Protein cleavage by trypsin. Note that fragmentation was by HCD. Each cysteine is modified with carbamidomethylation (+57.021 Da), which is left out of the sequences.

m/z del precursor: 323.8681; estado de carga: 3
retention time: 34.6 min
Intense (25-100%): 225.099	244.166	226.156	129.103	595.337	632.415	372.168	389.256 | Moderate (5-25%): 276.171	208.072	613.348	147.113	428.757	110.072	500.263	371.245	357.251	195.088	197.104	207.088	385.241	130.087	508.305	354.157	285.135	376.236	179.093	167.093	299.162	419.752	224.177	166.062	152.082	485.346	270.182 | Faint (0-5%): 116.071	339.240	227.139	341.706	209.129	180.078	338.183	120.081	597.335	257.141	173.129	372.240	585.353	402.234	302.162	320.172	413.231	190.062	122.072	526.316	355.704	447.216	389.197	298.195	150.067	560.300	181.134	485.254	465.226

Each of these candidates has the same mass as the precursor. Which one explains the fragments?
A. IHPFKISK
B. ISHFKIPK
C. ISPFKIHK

B, peptide ISHFKIPK. Matched ions (b and y): 2 for A, 10 for B and 3 for C.

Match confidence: 0.99
Peak identities:
147.113	y1
244.166	y2
357.251	y3
485.346	y4
632.415	y5
385.241	y6^2
428.757	y7^2
338.183	b3
485.254	b4
613.348	b5
129.103	y1-H2O
130.087	y1-NH3
226.156	y2-H2O
227.139	y2-NH3
339.240	y3-H2O
419.752	y7-H2O^2
320.172	b3-H2O
595.337	b5-H2O
173.129	a2
585.353	a5
354.157	SHF-H2O internal
372.168	SHF internal
389.256	FKI internal
413.231	HFK internal
500.263	SHFK internal
526.316	HFKI internal
110.072	immonium H
120.081	immonium F